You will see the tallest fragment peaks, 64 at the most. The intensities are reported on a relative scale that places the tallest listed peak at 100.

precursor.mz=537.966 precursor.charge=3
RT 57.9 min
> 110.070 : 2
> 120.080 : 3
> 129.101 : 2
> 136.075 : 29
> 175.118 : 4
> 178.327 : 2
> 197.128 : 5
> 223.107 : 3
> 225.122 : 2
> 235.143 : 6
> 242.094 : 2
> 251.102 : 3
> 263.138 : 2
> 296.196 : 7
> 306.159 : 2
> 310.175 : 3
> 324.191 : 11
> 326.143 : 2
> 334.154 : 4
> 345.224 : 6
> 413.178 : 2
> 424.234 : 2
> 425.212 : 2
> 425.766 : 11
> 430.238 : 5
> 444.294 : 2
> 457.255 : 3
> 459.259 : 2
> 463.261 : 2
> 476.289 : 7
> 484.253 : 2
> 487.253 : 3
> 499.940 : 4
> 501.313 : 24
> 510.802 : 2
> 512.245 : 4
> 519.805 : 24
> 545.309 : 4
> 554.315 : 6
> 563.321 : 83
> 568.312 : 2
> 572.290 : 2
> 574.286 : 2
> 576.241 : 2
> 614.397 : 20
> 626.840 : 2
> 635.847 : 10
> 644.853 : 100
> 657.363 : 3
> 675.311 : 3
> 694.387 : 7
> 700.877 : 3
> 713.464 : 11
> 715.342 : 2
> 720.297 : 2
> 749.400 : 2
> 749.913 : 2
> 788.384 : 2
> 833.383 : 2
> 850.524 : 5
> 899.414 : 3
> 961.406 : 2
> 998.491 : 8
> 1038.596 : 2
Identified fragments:
ion	m/z
y1 +R	175.118
y3 +GI	345.224
y4 +V	444.294
y5 +G	501.313
y6 +I	614.397
y7 +V	713.464
y8 +H	850.524
y8++	425.766
y9++ +T	476.289
y10 +S	1038.596
y10++	519.805
y11++ +S	563.321
y12++ +Y	644.853
y12+++	430.238
y13++ +V	694.387
y13+++	463.261
b2 +(pyro)-EL	225.122
b3 +V	324.191
b4 +Y	487.253
b5 +S	574.286
b9	998.491
y10-H2O++	510.802
y11-H2O++	554.315
y12-H2O++	635.847
a2	197.128
a3	296.196
a4	459.259
internal-YS-CO	223.107
internal-VY-CO	235.143
internal-YS	251.102
internal-VY	263.138
internal-STH	326.143
internal-SSTH	413.178
internal-STHV	425.212
imm(H)	110.070
imm(Y)	136.075
Proposed peptides:
1) (pyro)-ELVYSSTHVIGVGIR | more likely than not
Precursor neutral mass: 1610.876 Da

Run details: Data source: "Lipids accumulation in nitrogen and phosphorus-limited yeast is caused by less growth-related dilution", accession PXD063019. Organisms in this study: Yarrowia lipolytica and Rhodotorula toruloides. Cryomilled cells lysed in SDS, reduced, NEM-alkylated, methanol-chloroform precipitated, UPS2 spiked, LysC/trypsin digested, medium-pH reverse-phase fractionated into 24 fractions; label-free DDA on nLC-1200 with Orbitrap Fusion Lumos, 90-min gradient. Sample conditions: strain: IFO0880; material: cells; method: label-free data-dependent acquisition, Orbitrap Fusion Lumos. Protein cleavage by trypsin. The spectra were recorded with HCD fragmentation.